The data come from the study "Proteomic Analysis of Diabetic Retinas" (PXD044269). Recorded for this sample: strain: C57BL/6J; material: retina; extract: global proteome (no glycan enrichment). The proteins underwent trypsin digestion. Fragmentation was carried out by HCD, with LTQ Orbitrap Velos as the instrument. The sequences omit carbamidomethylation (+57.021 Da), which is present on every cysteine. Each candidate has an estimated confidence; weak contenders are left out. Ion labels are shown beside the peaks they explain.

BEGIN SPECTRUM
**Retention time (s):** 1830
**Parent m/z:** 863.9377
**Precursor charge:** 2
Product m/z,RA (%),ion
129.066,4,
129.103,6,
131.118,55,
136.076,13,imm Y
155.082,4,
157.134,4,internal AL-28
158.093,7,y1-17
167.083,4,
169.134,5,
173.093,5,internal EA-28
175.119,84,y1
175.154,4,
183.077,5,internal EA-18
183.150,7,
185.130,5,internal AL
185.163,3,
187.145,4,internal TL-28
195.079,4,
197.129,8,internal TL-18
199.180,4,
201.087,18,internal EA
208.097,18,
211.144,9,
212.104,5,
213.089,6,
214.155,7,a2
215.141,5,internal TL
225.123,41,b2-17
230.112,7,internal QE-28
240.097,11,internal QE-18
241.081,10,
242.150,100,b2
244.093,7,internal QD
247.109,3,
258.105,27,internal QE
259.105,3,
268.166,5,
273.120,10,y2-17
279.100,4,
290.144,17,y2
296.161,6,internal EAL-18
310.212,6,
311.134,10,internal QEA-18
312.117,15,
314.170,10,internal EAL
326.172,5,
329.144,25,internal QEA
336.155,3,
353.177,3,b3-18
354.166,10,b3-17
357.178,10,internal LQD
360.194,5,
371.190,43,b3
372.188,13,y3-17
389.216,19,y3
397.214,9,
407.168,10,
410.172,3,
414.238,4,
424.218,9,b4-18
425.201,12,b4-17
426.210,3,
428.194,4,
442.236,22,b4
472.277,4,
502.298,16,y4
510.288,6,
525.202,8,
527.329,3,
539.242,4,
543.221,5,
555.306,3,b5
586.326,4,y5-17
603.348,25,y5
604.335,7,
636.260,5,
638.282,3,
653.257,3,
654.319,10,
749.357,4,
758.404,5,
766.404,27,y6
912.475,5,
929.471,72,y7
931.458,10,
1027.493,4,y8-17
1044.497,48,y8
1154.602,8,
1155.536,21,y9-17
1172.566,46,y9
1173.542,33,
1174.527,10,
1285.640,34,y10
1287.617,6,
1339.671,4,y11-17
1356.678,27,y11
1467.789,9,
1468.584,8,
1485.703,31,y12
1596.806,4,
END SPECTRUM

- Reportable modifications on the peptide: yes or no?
  No, nothing to report.

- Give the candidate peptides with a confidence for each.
  1. LQEALQDYYTLVDR (confidence 0.99)

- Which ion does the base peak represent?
  m/z 242.150 is b2: the first 2 residues (LQ), charge 1+.

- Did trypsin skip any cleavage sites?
  Missed sites: 0.

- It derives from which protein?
  Retinol-binding protein 3 (Rbp3, P49194), residues 333 to 346 (not unique: other genes encoding it, 1).

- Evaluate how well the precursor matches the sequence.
  Calc. m/z 863.9360, error +2.0 ppm.